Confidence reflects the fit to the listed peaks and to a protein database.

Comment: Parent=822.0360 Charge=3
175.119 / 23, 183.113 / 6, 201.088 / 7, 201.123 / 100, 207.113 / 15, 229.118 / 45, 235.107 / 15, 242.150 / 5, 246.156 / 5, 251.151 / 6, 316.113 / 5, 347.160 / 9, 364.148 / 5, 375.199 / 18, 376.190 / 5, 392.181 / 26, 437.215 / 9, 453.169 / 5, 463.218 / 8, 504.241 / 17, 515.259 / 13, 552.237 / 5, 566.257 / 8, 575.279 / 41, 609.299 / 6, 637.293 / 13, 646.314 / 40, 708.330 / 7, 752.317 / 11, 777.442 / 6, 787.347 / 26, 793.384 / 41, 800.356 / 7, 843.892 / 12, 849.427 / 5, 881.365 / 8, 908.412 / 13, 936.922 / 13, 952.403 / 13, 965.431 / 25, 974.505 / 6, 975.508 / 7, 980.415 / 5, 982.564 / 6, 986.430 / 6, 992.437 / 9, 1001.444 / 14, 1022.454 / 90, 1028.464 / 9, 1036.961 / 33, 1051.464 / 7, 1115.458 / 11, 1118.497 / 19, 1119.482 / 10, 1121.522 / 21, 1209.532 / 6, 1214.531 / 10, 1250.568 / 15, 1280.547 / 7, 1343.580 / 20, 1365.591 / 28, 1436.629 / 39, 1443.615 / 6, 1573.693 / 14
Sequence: DLYAEADLHADEVGGDFAAEAER
Reliability: near certain, 99%
Mods: none | Elemental formula: C105H154N28O41 | Monoisotopic mass: 2463.0826 Da | Precursor error: +1.4 ppm | Matched intensity: 80% | Protein: Maltokinase (FRAAL5901, Q0RDE3) | Observed mass: 2463.086 Da | Stretches of unproven order: D1-L2, A6-D7, A21-E22
Ion assignments:
175.12: y(1)
375.20: y(3)
504.24: y(4)
575.28: y(5)
646.31: y(6)
793.38: y(7)
908.41: y(8)
965.43: y(9)
1022.45: y(10)
1121.52: y(11)
1250.57: y(12)
1365.59: y(13)
1436.63: y(14)
1573.69: y(15)
787.35: y(15)^2
843.89: y(16)^2
936.92: y(18)^2
1001.44: y(19)^2
1036.96: y(20)^2
1118.50: y(21)^2
229.12: b(2)
392.18: b(3)
463.22: b(4)
1028.46: b(9)
1214.53: b(11)
1343.58: b(12)
992.44: y(19)-H2O^2
201.12: a(2)
201.09: int. AE
207.11: int. YA-CO
235.11: int. YA
251.15: int. LH
316.11: int. EAD
364.15: int. YAE
437.22: int. ADLH

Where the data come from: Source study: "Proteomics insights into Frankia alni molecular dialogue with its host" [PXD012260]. Material from Frankia alni ACN14a was analysed. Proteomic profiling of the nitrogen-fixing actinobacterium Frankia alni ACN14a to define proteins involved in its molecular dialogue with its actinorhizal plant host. Peptides were produced with trypsin as the protease. Instrument used: Q Exactive.